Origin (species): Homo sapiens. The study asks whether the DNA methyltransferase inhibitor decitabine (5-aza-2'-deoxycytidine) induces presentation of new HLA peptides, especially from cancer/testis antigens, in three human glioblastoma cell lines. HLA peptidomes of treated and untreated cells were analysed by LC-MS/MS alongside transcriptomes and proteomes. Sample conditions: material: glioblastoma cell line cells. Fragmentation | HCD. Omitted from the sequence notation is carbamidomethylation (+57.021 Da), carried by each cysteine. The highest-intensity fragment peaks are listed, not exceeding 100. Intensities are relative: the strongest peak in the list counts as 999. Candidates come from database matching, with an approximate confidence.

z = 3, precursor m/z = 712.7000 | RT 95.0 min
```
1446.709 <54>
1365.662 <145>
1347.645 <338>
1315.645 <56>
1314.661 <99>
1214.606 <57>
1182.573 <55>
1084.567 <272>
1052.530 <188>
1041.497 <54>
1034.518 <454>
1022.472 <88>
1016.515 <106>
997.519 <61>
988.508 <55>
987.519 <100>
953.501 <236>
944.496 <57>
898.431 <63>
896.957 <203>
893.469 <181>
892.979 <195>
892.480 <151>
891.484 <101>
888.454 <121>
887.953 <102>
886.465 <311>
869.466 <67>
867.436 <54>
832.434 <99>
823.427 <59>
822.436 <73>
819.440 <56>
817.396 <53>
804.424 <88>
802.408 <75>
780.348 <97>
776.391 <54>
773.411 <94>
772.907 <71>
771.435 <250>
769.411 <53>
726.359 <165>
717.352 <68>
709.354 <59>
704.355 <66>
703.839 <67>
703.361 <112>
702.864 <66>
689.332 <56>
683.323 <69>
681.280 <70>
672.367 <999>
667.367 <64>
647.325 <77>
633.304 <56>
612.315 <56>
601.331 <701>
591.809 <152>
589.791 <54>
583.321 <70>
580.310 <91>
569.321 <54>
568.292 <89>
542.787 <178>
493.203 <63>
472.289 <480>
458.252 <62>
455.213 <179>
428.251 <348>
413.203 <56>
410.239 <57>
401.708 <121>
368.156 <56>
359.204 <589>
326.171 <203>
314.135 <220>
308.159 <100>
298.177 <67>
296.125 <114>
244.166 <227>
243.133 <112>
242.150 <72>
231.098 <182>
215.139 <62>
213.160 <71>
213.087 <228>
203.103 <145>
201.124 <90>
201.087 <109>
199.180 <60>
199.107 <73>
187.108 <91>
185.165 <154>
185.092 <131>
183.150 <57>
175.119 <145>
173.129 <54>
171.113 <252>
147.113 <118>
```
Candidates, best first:
  ETIELVHTEPTDVAQ(deam)LPSR (high, 99%)
Modified residues: deamidation on Q15
Formula: C92H150N24O34
Theoretical neutral mass: 2135.0746 Da
Matched intensity: 68%
Bonds covered: 14 of 18
Organism: Homo sapiens
Residues the ladder does not order: E1-T2, L5-V6, T8-E9, P17-S18
Ion assignments: 175.12 [y1], 359.20 [y3], 472.29 [y4], 601.33 [y5], 672.37 [y6], 771.44 [y7], 886.47 [y8], 987.52 [y9], 1084.57 [y10], 542.79 [y10 2+], 1314.66 [y12], 726.36 [y13 2+], 832.43 [y15 2+], 896.96 [y16 2+], 953.50 [y17 2+], 231.10 [b2], 822.44 [b7], 1052.53 [b9], 1365.66 [b12], 683.32 [b12 2+], 583.32 [y5-H2O], 717.35 [y13-H2O 2+], 823.43 [y15-H2O 2+], 887.95 [y16-H2O 2+], 888.45 [y16-NH3 2+], 944.50 [y17-H2O 2+], 213.09 [b2-H2O], 326.17 [b3-H2O], 455.21 [b4-H2O], 568.29 [b5-H2O], 667.37 [b6-H2O], 804.42 [b7-H2O], 1034.52 [b9-H2O], 1347.65 [b12-H2O], 1446.71 [b13-H2O], 203.10 [a2], 171.11 [internal VA], 185.09 [internal PS], 185.17 [internal LV-CO], 199.11 [internal PT], 201.09 [internal AQ(deam)], 213.16 [internal LV], 215.14 [internal TI], 243.13 [internal IE], 296.13 [internal PTD-H2O], 298.18 [internal LPS], 314.14 [internal PTD], 368.16 [internal HTE], 413.20 [internal PTDV]